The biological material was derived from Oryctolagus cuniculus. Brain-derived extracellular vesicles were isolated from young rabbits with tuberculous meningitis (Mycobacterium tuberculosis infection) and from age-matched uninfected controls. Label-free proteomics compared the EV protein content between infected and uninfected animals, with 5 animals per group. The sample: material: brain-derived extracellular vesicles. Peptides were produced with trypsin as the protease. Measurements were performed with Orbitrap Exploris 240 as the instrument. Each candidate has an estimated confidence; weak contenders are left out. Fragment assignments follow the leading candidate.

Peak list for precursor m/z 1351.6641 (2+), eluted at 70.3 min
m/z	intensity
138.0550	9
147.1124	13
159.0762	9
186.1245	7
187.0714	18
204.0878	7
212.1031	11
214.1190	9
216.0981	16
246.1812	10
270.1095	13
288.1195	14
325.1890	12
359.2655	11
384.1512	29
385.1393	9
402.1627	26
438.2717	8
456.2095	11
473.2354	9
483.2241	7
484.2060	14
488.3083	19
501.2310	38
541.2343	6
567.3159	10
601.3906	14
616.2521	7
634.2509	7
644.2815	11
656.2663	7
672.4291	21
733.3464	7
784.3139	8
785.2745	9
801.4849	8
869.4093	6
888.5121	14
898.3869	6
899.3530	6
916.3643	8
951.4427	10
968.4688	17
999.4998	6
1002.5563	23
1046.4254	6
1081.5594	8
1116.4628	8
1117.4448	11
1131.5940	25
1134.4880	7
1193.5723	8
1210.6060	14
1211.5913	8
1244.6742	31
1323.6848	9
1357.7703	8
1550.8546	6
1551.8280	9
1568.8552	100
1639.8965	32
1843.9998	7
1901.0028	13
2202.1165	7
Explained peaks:
- 147.1124: y1 +K
- 246.1812: y2 +V
- 359.2655: y3 +L
- 488.3083: y4 +E
- 601.3906: y5 +L
- 672.4291: y6 +A
- 888.5121: y8 +SE
- 1002.5563: y9 +N
- 1131.5940: y10 +E
- 1244.6742: y11 +L
- 1357.7703: y12 +I
- 1568.8552: y14 +PN
- 1639.8965: y15 +A
- 1843.9998: y17 +GF
- 1901.0028: y18 +G
- 2202.1165: y21 +GDE
- 187.0714: b2 +DA
- 288.1195: b3 +T
- 402.1627: b4 +N
- 501.2310: b5 +V
- 916.3643: b10
- 1550.8546: y14-18
- 1551.8280: y14-17
- 270.1095: b3-18
- 384.1512: b4-18
- 385.1393: b4-17
- 483.2241: b5-18
- 484.2060: b5-17
- 784.3139: b8-18
- 1116.4628: b12-18
- 1117.4448: b12-17
- 159.0762: a2
- 473.2354: a5
- 186.1245: internal-NV-28
- 212.1031: internal-PN
- 214.1190: internal-NV
- 216.0981: internal-TN
- 325.1890: internal-PNI
- 438.2717: internal-PNIL
- 567.3159: internal-PNILE
Best match: DATNVGDEGGFAPNILENSEALELVK
Certainty: 99%
Elemental formula: C116H184N30O44
Mass error: +2.0 ppm
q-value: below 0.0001
Protein match: phosphopyruvate hydratase (ENO2, G1SK04)
Residues: 203-228
Order taken from the database: D1-A2, G6-E8, P13-N14, S19-E20